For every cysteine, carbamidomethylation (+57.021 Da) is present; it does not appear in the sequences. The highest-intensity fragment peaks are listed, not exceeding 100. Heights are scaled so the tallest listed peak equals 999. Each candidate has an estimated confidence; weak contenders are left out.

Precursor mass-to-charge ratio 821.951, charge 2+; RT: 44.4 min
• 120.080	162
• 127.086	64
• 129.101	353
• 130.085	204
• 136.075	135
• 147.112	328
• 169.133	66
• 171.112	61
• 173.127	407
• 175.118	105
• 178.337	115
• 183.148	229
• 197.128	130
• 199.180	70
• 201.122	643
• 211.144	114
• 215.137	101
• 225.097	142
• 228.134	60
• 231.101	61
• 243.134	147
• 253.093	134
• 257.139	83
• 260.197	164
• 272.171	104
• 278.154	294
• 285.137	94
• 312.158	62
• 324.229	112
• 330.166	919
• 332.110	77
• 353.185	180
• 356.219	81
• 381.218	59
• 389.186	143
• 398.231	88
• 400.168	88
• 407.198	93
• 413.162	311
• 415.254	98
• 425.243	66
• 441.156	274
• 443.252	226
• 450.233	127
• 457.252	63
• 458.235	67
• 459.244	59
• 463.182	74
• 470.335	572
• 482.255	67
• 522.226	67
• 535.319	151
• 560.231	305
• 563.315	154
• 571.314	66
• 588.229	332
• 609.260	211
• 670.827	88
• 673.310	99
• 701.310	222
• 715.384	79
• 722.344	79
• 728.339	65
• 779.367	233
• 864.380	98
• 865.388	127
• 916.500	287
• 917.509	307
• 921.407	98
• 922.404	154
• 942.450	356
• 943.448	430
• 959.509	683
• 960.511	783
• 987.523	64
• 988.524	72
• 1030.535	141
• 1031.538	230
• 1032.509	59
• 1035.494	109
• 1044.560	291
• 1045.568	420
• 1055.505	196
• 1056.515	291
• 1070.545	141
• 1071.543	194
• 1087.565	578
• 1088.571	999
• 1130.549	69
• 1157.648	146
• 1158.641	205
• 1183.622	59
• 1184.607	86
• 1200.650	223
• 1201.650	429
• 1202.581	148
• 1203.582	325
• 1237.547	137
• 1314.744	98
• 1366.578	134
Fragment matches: y(1) = 175.12 | y(2) = 272.17 | y(4) = 457.25 | y(6) = 715.38 | y(8) = 959.51 | y(9) = 1030.54 | y(10) = 1087.57 | y(11) = 1200.65 | b(2) = 201.12 | b(3) = 330.17 | b(4) = 443.25 | y(10)-NH3 = 1070.55 | y(11)-NH3 = 1183.62 | b(3)-H2O = 312.16 | b(4)-H2O = 425.24 | a(2) = 173.13 | a(4) = 415.25 | internal LEI = 356.22 | imm(F) = 120.08 | y(8) M+1 = 960.51
Possible sequences:
1. SLEIIGAPFSK[+43.0058]GQPR [0.90]
Share of listed intensity explained: 28%
Cleavages seen: 10 of 14
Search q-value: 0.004
From protein: Arginase-1 (Arg1, Q61176)
Location: 7-21

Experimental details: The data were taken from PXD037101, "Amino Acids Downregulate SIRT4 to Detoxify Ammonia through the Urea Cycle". The sample analysed here came from Mus musculus. The sample: material: liver; extract: carbamyl-lysine peptide immunoenrichment. enzyme=trypsin. Which instrument and fragmentation? Orbitrap Fusion Lumos and HCD.